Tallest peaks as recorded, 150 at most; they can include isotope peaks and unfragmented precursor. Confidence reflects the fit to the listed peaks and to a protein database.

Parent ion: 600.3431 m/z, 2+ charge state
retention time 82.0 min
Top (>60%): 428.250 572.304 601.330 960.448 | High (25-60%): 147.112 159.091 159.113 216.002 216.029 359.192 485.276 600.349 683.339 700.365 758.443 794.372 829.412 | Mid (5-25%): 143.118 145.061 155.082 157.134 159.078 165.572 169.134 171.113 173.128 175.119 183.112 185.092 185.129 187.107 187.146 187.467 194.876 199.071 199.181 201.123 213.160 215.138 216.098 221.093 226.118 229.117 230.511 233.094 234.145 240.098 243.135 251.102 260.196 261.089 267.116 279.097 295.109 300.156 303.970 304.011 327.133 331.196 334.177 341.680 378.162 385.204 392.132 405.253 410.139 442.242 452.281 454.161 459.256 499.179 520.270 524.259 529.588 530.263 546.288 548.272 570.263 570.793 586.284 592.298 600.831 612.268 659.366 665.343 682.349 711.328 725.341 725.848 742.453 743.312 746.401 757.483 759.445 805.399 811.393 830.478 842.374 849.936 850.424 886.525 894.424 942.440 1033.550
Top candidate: ALWAVLSPSGAK (90%)
Mods: none; Molecular formula: C56H90N14O15; Precursor mass error: +0.5 ppm; Backbone bonds with an ion: 6 of 11; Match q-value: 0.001; Neutral mass: 1198.672 Da; Order taken from the database: A1-L2, W3-A4, P8-A11
Peak labels:
y1	147.11
a2	157.13
W immonium	159.09
b2	185.13
y2-17	201.12
b4	442.24
y5	459.26
y6	546.29
y7	659.37
y8	758.44
y8 13C	759.45

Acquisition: The sample derives from Bos taurus. Proteins were proteolysed with trypsin. Acquisition: HCD on Q Exactive.